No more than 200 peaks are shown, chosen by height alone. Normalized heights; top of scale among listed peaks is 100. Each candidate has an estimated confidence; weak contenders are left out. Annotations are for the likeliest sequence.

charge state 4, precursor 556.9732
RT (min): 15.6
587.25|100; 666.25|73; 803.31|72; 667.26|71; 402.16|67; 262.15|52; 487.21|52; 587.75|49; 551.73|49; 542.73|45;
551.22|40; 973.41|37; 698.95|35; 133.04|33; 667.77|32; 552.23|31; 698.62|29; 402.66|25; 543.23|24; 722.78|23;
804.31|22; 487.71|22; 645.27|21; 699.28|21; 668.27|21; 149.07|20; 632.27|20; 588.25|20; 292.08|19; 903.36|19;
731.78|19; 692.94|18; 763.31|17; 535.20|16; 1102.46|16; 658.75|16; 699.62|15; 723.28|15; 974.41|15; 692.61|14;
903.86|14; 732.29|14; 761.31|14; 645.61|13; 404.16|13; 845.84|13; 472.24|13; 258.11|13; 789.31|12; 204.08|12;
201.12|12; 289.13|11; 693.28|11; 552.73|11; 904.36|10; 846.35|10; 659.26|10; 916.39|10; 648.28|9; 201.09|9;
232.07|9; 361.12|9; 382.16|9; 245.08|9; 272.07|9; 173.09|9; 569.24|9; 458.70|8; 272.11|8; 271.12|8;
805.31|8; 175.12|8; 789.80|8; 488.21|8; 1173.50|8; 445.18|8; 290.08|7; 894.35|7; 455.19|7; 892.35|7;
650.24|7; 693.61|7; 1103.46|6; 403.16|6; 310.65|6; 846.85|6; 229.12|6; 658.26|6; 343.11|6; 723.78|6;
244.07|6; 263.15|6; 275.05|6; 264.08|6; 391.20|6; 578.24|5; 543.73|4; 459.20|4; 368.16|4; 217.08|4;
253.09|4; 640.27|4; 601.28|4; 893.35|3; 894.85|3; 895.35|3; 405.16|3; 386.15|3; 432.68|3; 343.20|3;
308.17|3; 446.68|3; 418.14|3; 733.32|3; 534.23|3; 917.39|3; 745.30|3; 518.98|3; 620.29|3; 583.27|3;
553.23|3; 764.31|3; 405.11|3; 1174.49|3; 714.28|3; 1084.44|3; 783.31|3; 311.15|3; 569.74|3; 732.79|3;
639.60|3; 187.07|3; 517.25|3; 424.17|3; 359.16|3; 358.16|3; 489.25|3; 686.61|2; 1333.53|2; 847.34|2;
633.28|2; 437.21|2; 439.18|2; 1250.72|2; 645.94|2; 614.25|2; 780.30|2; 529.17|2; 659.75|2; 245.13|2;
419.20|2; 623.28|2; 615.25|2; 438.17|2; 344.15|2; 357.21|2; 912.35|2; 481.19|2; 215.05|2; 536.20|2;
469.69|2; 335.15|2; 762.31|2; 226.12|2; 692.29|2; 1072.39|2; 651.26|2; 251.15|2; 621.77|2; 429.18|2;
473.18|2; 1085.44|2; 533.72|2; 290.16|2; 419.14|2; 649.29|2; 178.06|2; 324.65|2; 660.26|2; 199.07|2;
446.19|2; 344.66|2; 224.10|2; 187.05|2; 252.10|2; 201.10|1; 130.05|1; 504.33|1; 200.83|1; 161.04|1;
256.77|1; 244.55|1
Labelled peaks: 175.12: y1, 262.15: y2, 551.22: y4, 666.25: y5, 803.31: y6, 402.16: y6^2, 916.39: y7, 458.70: y7^2, 973.41: y8, 487.21: y8^2, 1102.46: y9, 551.73: y9^2, 368.16: y9^3, 1173.50: y10, 587.25: y10^2, 1333.53: y11, 667.26: y11^2, 445.18: y11^3, 731.78: y12^2, 789.31: y13^2, 845.84: y14^2, 903.36: y15^2, 645.27: y16^3, 698.62: y17^3, 292.08: b2, 535.20: b4, 648.28: b5, 324.65: b5^2, 763.31: b6, 382.16: b6^2, 892.35: b7, 446.68: b7^2, 245.13: y2-NH3, 1084.44: y9-H2O, 542.73: y9-H2O^2, 578.24: y10-H2O^2, 658.26: y11-H2O^2, 658.75: y11-NH3^2, 722.78: y12-H2O^2, 780.30: y13-H2O^2, 894.35: y15-H2O^2, 745.30: b6-H2O, 438.17: b7-NH3^2, 264.08: a2, 620.29: a5, 173.09: int. AE-CO, 187.07: int. EG, 199.07: int. ES-H2O, 201.09: int. AE, 201.12: int. DL-CO, 204.08: int. C(+57.02)A-CO, 217.08: int. ES, 229.12: int. DL, 232.07: int. C(+57.02)A, 245.08: int. DE, 251.15: int. LH, 253.09: int. HD, 258.11: int. AEG, 272.07: int. EC(+57.02)-H2O, 289.13: int. C(+57.02)K, 290.08: int. EC(+57.02), 308.17: int. GLH, 343.11: int. EC(+57.02)A-H2O, 344.15: int. DLD, 357.21: int. KDL, 361.12: int. EC(+57.02)A, 404.16: int. C(+57.02)KD, 405.11: int. DEC(+57.02), 418.14: int. C(+57.02)AEG, 437.21: int. EGLH, 472.24: int. KDLD, 133.04: C(cam) immonium, 263.15: y2 iso1, 402.66: y6^2 iso1, 403.16: y6^2 iso2, 405.16: int. C(+57.02)KD iso1, 419.14: int. C(+57.02)AEG iso1, 459.20: y7^2 iso1, 487.71: y8^2 iso1, 488.21: y8^2 iso2, 536.20: b4 iso1, 543.23: y9-H2O^2 iso1, 543.73: y9-H2O^2 iso2, 552.23: y9^2 iso1, 552.73: y9^2 iso2, 553.23: y9^2 iso3, 587.75: y10^2 iso1, 588.25: y10^2 iso2, 645.61: y16^3 iso1, 645.94: y16^3 iso2, 649.29: b5 iso1, 659.26: y11-NH3^2 iso1, 659.75: y11-NH3^2 iso2, 660.26: y11-NH3^2 iso3, 667.77: y11^2 iso1, 668.27: y11^2 iso2, 698.95: y17^3 iso1, 699.28: y17^3 iso2, 699.62: y17^3 iso3, 723.28: y12-H2O^2 iso1, 723.78: y12-H2O^2 iso2, 732.29: y12^2 iso1, 732.79: y12^2 iso2, 764.31: b6 iso1, 789.80: y13^2 iso1, 804.31: y6 iso1, 805.31: y6 iso2, 846.35: y14^2 iso1, 846.85: y14^2 iso2, 847.34: y14^2 iso3, 893.35: b7 iso1, 894.85: y15-H2O^2 iso1, 895.35: y15-H2O^2 iso2, 903.86: y15^2 iso1, 904.36: y15^2 iso2, 974.41: y8 iso1, 1085.44: y9-H2O iso1
ID: MC(+57.02)KDLDEC(+57.02)AEGLHDC(+57.02)ESR (confidence 0.99)
Modifications: carbamidomethylation on C2, carbamidomethylation on C8 and carbamidomethylation on C15
Bonds covered: 16 of 17
From protein: Fibrillin-2 (FBN2, P35556)
Precursor neutral mass: 2223.864 Da
Order not shown by the fragments: C15-E16

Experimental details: The sample material stems from Homo sapiens. Sample conditions: strain: HEK293T; material: recombinant protein purified from conditioned medium; genotype: wild type; protein: FBN2 C-terminal fragment. Peptides were generated by digestion with trypsin. The instrument was Q Exactive, and the fragmentation method was HCD.